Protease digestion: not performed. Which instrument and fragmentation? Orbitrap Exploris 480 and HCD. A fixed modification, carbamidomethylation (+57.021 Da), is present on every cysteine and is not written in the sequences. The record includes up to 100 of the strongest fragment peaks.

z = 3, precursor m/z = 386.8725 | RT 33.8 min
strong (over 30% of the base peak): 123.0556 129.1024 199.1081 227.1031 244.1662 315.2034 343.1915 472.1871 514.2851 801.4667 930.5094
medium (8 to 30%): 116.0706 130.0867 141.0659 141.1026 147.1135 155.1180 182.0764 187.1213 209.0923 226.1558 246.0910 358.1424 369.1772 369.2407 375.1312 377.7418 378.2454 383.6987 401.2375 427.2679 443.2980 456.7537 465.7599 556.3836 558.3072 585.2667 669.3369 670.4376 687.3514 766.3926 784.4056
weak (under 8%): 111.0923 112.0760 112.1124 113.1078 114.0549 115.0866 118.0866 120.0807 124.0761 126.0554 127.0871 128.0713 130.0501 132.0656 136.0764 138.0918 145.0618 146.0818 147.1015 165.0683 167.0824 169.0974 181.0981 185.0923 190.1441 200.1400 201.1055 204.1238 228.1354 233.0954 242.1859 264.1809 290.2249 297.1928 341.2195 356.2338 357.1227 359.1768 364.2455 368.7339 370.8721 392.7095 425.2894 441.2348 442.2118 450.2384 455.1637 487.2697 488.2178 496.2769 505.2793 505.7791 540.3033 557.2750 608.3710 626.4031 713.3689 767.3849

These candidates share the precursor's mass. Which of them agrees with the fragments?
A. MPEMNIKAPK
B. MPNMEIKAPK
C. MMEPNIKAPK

The answer is A. Matched b and y ions per candidate: 11 for A, 8 for B and 7 for C.

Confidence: confident, 99%
Annotated peaks: y1+ at 147.11; y2+ at 244.17; y3+ at 315.20; y4+ at 443.30; y5+ at 556.38; y7+ at 801.47; y7++ at 401.24; y8+ at 930.51; y8++ at 465.76; y9++ at 514.29; y9+++ at 343.19; b3+ at 358.14; y1-H2O+ at 129.10; y1-NH3+ at 130.09; y2-H2O+ at 226.16; y3-H2O+ at 297.19; y4-H2O+ at 425.29; y8-H2O++ at 456.75; y9-H2O++ at 505.28; a2+ at 201.11; int(EMN-H2O) at 357.12; int(MNI) at 359.18; int(EMN) at 375.13; int(NIKA) at 427.27; int(PEMN) at 472.19; int(MNIK) at 487.27; int(EMNI) at 488.22; int(PEMNIK) at 713.37; y9-H2O++ isotope at 505.78